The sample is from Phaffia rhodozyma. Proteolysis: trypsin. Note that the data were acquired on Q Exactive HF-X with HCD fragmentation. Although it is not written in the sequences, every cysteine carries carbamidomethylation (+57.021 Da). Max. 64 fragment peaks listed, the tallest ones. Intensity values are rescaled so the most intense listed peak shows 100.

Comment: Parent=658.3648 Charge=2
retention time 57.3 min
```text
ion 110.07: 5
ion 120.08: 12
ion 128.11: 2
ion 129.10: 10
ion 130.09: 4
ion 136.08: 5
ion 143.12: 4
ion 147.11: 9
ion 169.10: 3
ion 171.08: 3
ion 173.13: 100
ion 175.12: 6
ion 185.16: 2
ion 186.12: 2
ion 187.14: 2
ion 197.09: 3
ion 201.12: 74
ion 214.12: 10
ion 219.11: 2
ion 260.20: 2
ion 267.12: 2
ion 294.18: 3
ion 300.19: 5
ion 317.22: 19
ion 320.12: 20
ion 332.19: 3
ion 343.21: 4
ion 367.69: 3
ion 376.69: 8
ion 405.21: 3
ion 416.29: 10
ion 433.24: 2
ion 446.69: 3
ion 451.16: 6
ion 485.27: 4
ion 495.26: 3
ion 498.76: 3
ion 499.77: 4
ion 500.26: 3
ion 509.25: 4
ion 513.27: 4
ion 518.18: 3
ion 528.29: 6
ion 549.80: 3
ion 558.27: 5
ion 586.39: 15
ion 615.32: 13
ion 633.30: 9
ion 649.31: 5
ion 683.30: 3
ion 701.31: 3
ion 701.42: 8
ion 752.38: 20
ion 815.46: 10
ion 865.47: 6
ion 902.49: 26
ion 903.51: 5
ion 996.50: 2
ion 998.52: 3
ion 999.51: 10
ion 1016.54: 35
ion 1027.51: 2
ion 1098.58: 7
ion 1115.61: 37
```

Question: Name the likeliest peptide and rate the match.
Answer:
  TVVNSNDGLVGLK (confidence 0.99)

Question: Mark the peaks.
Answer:
129.10 → y1-H2O
130.09 → y1-NH3
147.11 → y1
173.13 → a2
186.12 → int VN-CO
201.12 → b2
214.12 → int VN
260.20 → y2
300.19 → b3
317.22 → y3
416.29 → y4
499.77 → y10-H2O++
500.26 → y10-NH3++
549.80 → y11-NH3++
586.39 → y6
701.42 → y7
815.46 → y8
902.49 → y9
998.52 → y10-H2O
999.51 → b10
1016.54 → y10
1098.58 → y11-NH3
1115.61 → y11

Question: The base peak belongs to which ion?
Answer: m/z: 173.13 | Ion: a2 | Description: the first 2 residues (TV), charge 1+, minus CO

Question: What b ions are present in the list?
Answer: b2, b3 and b10.